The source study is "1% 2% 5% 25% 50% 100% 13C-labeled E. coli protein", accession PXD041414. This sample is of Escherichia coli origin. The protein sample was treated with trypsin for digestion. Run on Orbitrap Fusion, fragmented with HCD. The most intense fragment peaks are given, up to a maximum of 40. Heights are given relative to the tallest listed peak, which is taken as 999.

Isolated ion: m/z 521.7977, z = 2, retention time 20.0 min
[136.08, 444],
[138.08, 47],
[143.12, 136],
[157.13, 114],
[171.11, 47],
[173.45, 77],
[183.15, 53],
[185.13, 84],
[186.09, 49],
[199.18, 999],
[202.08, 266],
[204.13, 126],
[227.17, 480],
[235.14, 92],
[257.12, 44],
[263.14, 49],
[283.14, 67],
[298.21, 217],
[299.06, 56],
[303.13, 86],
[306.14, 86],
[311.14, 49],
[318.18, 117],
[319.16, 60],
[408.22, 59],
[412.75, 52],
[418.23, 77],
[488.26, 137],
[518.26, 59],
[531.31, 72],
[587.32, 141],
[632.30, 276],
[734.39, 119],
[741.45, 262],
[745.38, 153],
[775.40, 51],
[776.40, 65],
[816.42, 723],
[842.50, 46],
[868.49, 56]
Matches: {"LIAINAENGK": 0.99}
Modifications: none
Calculated mass: 1041.5819 Da
Precursor error: -1.0 ppm
Bonds covered: 6 of 9
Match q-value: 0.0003
Order not shown by the fragments: A6-E7, G9-K10
Fragment assignments: int IA-CO = 157.13, int IA = 185.13, int NA = 186.09, a2 = 199.18, y2 = 204.13, b2 = 227.17, b3 = 298.21, y3 = 318.18, y5 = 518.26, y6 = 632.30, y7 = 745.38, y8 = 816.42
Looks chimeric with: SNTPILVDGK (2+, m/z 522.29): b2 = 202.08, b3 = 303.13, y3 = 319.16, y4 = 418.23, y5 = 531.31, y7 = 741.45, y8 = 842.50